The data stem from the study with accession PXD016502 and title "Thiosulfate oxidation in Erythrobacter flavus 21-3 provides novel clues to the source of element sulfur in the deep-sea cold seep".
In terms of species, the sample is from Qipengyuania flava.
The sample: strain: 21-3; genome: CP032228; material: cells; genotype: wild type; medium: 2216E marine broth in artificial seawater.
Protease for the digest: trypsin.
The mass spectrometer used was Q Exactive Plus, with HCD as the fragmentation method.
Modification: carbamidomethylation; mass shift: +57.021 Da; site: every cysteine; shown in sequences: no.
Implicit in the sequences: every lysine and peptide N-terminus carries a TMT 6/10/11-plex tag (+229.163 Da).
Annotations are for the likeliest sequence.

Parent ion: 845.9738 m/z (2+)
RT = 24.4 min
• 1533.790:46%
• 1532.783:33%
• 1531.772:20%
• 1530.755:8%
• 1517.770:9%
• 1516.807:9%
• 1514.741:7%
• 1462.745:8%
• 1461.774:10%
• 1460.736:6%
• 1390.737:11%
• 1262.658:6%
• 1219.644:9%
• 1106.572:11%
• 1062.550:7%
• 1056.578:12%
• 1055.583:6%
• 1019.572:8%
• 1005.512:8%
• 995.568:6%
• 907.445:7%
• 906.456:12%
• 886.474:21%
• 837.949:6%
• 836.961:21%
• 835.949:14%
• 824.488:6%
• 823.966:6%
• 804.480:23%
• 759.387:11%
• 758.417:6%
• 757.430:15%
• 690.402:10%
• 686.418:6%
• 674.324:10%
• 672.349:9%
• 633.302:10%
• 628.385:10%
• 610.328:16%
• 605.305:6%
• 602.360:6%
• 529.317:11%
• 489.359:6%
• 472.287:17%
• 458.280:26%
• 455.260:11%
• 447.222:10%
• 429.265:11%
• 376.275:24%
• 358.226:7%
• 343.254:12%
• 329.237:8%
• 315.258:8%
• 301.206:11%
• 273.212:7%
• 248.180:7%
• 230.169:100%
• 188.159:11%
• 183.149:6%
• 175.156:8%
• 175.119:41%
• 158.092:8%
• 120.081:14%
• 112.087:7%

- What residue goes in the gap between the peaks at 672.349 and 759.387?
  The separation is 87.038, consistent with serine (S) at residue mass 87.032.

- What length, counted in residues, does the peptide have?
  15 residues long.

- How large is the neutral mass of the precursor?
  It comes to 1689.933 Da, via (m/z − 1.00728) × 2.

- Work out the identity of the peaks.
  y1+ +R: 175.119
y4+ +PLS: 472.287
y6+ +TL: 686.418
y9+ +SFV: 1019.572
y12+ +GGE: 1262.658
y14+ +GA: 1390.737
b1+ +A: 301.206
b2+ +G: 358.226
b3+ +A: 429.265
b6+ +GGE: 672.349
b7+ +S: 759.387
b8+ +F: 906.456
b9+ +V: 1005.512
b10+ +T: 1106.572
b11+ +L: 1219.644
b14+ +PLS: 1516.807
y1-NH3+: 158.092
y4-NH3+: 455.260
a1+: 273.212
p-H2O++: 836.961
imm(R-NH3): 112.087
imm(F): 120.081
intact tag: 230.169

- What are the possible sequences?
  {"AGAGGESFVTLPLSR": "90%"}

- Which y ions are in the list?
  y1, y4, y6, y9, y12 and y14.

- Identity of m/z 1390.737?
  The peak at m/z 1390.737 comes from y14+, that is, the last 14 residues (GAGGESFVTLPLSR), charge 1+.

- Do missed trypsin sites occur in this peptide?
  No.

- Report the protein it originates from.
  Crp/Fnr family transcriptional regulator (D0Y83_08570, A0A5P6NBG3), residues 174 to 188.